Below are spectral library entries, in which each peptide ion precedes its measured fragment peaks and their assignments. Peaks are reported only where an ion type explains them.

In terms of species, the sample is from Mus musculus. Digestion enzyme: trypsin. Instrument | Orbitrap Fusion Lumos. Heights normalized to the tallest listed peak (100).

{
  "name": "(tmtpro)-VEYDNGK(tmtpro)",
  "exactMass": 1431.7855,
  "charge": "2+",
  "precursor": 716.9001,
  "x": [136.075,305.214,376.287,404.282,451.319,505.329,508.340,533.324,622.383,668.391,696.385,737.410,811.414,900.473,925.455,1029.515],
  "rel": [9,100,65,76,34,6,39,52,44,11,14,20,48,27,20,16],
  "annotation": ["imm Y","whole tag","a1","b1","y1","a2","y2","b2","y3","a3","b3","y4","b4","y5","b5","y6"]
}
Estimated confidence: 99%

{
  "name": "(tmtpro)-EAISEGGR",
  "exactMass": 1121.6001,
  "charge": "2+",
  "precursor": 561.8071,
  "x": [112.087,158.092,175.119,215.114,232.140,272.135,274.103,289.161,305.214,331.124,401.177,406.261,418.202,434.258,487.225,488.209,505.236,505.293,590.382,618.319,618.376,671.346,672.329,687.398,689.356,705.408],
  "rel": [17,55,74,13,8,33,8,100,17,6,7,10,14,58,6,18,22,60,7,12,27,7,6,11,75,17],
  "annotation": ["imm R-NH3","y1-NH3","y1","y2-NH3","y2","y3-NH3","int(SEG)","y3","whole tag","int(SEGG)","y4-NH3","a1","y4","b1","y5-H2O","y5-NH3","y5","b2","a3","y6","b3","y7-H2O","y7-NH3","b4-H2O","y7","b4"]
}
Estimated confidence: 99%

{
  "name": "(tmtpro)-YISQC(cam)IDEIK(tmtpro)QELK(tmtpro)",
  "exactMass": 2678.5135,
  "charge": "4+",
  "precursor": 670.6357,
  "x": [136.075,198.087,216.097,229.118,245.076,305.214,389.148,440.282,451.319,468.277,553.366,561.367,564.403,581.361,650.383,668.393,675.435,693.446,778.442,790.462,796.452,803.493,804.479,821.503,928.484,939.458,956.481,1184.592,1253.805,1313.634,1366.890,1495.933,1610.957,1724.039,1859.020],
  "rel": [22,10,10,7,10,42,12,11,100,75,8,12,68,85,33,38,15,18,26,19,57,10,9,18,13,8,57,9,41,12,13,8,39,9,8],
  "annotation": ["imm Y","int(SQ-H2O)","int(SQ)","int(ID)","int(DE)","whole tag","int(C(cam)ID)","a1","y1","b1","a2","int(K(tmtpro)Q)","y2","b2","b3-H2O","b3","y3-H2O","y3","b4-H2O","int(DEIK(tmtpro))","b4","y4-H2O","y4-NH3","y4","a5","b5-NH3","b5","b7","y5","b8","y6","y7","y8","y9","b10"]
}
Estimated confidence: 99%